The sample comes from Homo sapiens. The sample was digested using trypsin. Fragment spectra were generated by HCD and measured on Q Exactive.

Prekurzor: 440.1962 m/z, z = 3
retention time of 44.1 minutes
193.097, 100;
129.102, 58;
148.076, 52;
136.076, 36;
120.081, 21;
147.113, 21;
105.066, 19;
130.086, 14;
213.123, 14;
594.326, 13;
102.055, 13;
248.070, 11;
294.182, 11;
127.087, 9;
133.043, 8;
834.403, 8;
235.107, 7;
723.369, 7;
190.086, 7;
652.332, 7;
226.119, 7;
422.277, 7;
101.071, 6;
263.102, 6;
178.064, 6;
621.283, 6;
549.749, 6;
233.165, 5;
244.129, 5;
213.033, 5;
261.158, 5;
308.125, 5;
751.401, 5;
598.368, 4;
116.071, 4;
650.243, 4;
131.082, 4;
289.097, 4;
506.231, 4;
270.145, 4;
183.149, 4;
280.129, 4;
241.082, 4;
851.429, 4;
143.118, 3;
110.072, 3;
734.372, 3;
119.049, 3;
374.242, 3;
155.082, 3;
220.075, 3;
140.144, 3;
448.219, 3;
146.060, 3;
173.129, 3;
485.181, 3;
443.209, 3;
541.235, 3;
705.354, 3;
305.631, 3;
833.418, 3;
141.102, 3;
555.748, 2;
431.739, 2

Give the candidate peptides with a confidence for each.
[+57.0215]-YSC[+57.0215]QEGDKFK - highly likely, 85%

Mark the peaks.
147.113 → y1
294.182 → y2
422.277 → y3
594.326 → y5
723.369 → y6
851.429 → y7
506.231 → y8^2
549.749 → y9^2
308.125 → b2
129.102 → y1-H2O
130.086 → y1-NH3
705.354 → y6-H2O
833.418 → y7-H2O
834.403 → y7-NH3
541.235 → y9-NH3^2
193.097 → a1
280.129 → a2
220.075 → int. SC[+57.0215]-CO
244.129 → int. DK
248.070 → int. SC[+57.0215]
289.097 → int. C[+57.0215]Q
448.219 → int. GDKF
101.071 → imm. Q
102.055 → imm. E
120.081 → imm. F
133.043 → imm. C(cam)
136.076 → imm. Y

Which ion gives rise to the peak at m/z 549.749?
Peak m/z 549.749 -> y9^2: the last 9 residues (SCQEGDKFK), charge 2+.

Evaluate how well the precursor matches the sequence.
The computed m/z is 440.1959; the error is therefore +0.6 ppm.